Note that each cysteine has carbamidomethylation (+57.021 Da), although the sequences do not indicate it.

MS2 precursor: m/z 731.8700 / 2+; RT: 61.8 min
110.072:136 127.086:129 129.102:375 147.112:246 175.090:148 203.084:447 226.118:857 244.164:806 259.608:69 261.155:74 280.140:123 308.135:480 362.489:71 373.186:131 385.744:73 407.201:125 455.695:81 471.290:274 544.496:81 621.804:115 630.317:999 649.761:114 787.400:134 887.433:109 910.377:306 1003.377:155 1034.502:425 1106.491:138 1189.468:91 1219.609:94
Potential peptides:
#1 (ac)-AGHVNGTCAPVIPK (0.90)
Modifications: acetylation on the N-terminus
Molecular formula: C63H103N19O19S
Bond coverage: 6 of 13
Peak identities:
110.072 136 imm H
127.086 129 ?
129.102 375 y1-18
147.112 246 y1
175.090 148 ?
203.084 447 ?
226.118 857 ?
244.164 806 y2
259.608 69 ?
261.155 74 ?
280.140 123 a3
308.135 480 b3
362.489 71 ?
373.186 131 ?
385.744 73 ?
407.201 125 b4
455.695 81 b9^2
471.290 274 ?
544.496 81 ?
621.804 115 ?
630.317 999 ?
649.761 114 ?
787.400 134 ?
887.433 109 ?
910.377 306 b9
1003.377 155 ?
1034.502 425 ?
1106.491 138 b11
1189.468 91 ?
1219.609 94 b12

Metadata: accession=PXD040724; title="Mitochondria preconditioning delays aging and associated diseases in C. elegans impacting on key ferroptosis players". Source organism: Caenorhabditis elegans. Experimental condition: material: whole worms; extract: tryptic digest of worm lysate. Proteolysis: trypsin. Mass spectrometer: Q Exactive.